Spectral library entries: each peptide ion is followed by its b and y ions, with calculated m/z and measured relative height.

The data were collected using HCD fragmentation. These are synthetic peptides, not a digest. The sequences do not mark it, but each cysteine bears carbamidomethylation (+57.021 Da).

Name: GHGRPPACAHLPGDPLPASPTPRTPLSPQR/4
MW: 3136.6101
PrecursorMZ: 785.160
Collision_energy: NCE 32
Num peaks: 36
175.119 3 y1+
195.088 3 b2+
400.230 1 y3+
408.210 3 b4+
417.195 1 b8++
452.714 8 b9++
502.279 1 y14+++
521.243 69 b10++
577.785 40 b11++
625.354 1 y11++
626.312 1 b12++
662.025 7 y19+++
668.870 1 y12++
673.353 1 b7+
697.399 1 y6+
699.720 1 y20+++
712.336 16 b14++
745.406 1 y21+++
752.915 19 y14++
798.447 1 y7+
809.457 2 y15++
817.404 3 b16++
822.429 1 y23+++
833.384 2 b8+
857.984 100 y16++
901.449 1 b18++
904.421 16 b9+
910.810 1 y26+++
913.470 1 b27+++
915.497 3 y17++
944.008 5 y18++
981.851 1 y28+++
992.534 86 y19++
1041.479 5 b10+
1049.076 5 y20++
1154.564 5 b11+

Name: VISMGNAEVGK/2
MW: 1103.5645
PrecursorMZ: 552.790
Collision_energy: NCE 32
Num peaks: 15
147.113 7 y1+
204.134 8 y2+
213.160 25 b2+
300.192 8 b3+
303.203 11 y3+
403.197 1 y8++
431.232 1 b4+
432.245 7 y4+
503.282 5 y5+
617.325 4 y6+
674.347 29 y7+
802.376 1 b8+
805.387 13 y8+
892.419 100 y9+
1005.503 6 y10+

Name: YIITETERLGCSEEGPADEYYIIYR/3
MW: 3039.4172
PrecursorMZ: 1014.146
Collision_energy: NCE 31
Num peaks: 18
175.119 48 y1+
277.155 100 b2+
338.182 25 y2+
451.266 24 y3+
651.822 25 y10++
727.414 33 y5+
890.477 38 y6+
1019.520 26 y7+
1096.010 16 y18++
1119.604 15 b9+
1134.547 49 y8+
1160.531 18 y19++
1211.055 20 y20++
1302.636 32 y10+
1326.100 48 y22++
1336.657 15 b11+
1359.658 45 y11+
1382.642 59 y23++

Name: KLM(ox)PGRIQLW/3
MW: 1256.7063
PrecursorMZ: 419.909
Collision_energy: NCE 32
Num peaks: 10
195.114 10 b3++
205.097 78 y1+
242.186 13 b2+
318.181 10 y2+
350.202 22 b6++
389.222 16 b3+
406.744 12 b7++
470.773 100 b8++
527.315 9 b9++
940.540 15 b8+

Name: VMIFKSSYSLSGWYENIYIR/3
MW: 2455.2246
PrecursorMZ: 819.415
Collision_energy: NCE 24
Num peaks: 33
175.119 21 y1+
231.116 32 b2+
288.203 15 y2+
344.200 11 b3+
451.266 43 y3+
485.753 12 y7++
491.269 4 b4+
522.265 3 b9++
564.350 11 y4+
578.793 17 y8++
619.364 4 b5+
622.323 4 b11++
650.820 9 y10++
650.834 9 b12++
678.393 40 y5+
707.362 4 y11++
743.874 9 b13++
793.428 3 b7+
807.436 71 y6+
832.409 4 y13++
956.491 9 b8+
970.499 100 y7+
983.489 5 y16++
1003.490 7 b17++
1043.523 14 b9+
1057.023 8 y17++
1113.565 16 y18++
1156.579 33 y8+
1156.607 33 b10+
1213.600 30 y9+
1243.639 8 b11+
1300.632 46 y10+
1300.661 46 b12+

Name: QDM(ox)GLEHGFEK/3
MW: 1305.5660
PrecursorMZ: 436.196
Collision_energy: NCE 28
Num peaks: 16
147.113 50 y1+
244.093 26 b2+
276.155 10 y2+
309.156 15 y5++
373.677 7 y6++
391.128 5 b3+
423.224 7 y3+
458.730 75 y8++
480.245 40 y4+
532.247 100 y9++
561.234 3 b5+
589.761 79 y10++
617.304 38 y5+
746.347 35 y6+
859.431 9 y7+
916.452 42 y8+

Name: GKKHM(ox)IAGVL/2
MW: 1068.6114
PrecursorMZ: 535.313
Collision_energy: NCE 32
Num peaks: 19
132.102 42 y1+
186.124 15 b2+
231.170 20 y2+
288.192 3 y3+
299.660 2 b5++
314.219 10 b3+
356.202 5 b6++
359.229 3 y4+
391.721 24 b7++
420.231 47 b8++
451.278 5 b4+
469.766 100 b9++
598.313 9 b5+
711.397 15 b6+
756.407 7 y7+
782.434 18 b7+
839.456 30 b8+
884.502 7 y8+
938.524 22 b9+

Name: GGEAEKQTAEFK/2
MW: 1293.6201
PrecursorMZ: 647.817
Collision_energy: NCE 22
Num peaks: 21
147.113 21 y1+
244.093 5 b3+
294.181 100 y2+
315.130 9 b4+
423.224 8 y3+
444.173 18 b5+
494.261 7 y4+
501.230 5 b10++
526.275 39 y9++
572.267 6 b6+
574.765 5 b11++
590.796 11 y10++
595.309 13 y5+
700.326 9 b7+
723.367 23 y6+
851.462 30 y7+
872.411 13 b9+
980.505 14 y8+
1001.453 75 b10+
1051.542 7 y9+
1148.522 28 b11+

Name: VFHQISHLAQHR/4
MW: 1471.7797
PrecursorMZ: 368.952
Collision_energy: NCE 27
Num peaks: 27
156.593 3 y2++
175.119 40 y1+
247.144 2 b2+
254.477 3 y6+++
256.140 4 y4++
312.178 17 y2+
312.682 18 y5++
313.176 6 b5++
381.212 19 y6++
384.203 6 b3+
409.555 79 y10+++
424.728 22 y7++
425.222 11 b7++
440.236 32 y3+
458.578 38 y11+++
481.270 13 y8++
481.764 6 b8++
511.274 100 y4+
545.299 18 y9++
613.829 9 y10++
624.358 54 y5+
625.346 17 b5+
712.378 3 b6+
761.417 7 y6+
848.449 14 y7+
849.437 6 b7+
961.533 4 y8+

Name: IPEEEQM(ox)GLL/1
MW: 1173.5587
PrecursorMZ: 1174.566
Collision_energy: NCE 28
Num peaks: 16
211.144 4 b2+
245.186 1 y2+
302.207 1 y3+
340.187 3 b3+
449.243 7 y4+
469.229 8 b4+
577.301 22 y5+
598.272 23 b5+
706.344 6 y6+
726.330 50 b6+
835.387 5 y7+
873.366 48 b7+
930.387 52 b8+
964.429 2 y8+
1043.471 100 b9+
1061.482 41 y9+

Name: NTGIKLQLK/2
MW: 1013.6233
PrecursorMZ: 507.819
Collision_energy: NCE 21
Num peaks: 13
147.113 41 y1+
216.098 73 b2+
260.197 26 y2+
273.119 12 b3+
386.203 27 b4+
400.274 59 y7++
450.797 57 y8++
501.340 13 y4+
629.434 41 y5+
742.519 11 y6+
755.441 29 b7+
799.540 100 y7+
868.525 34 b8+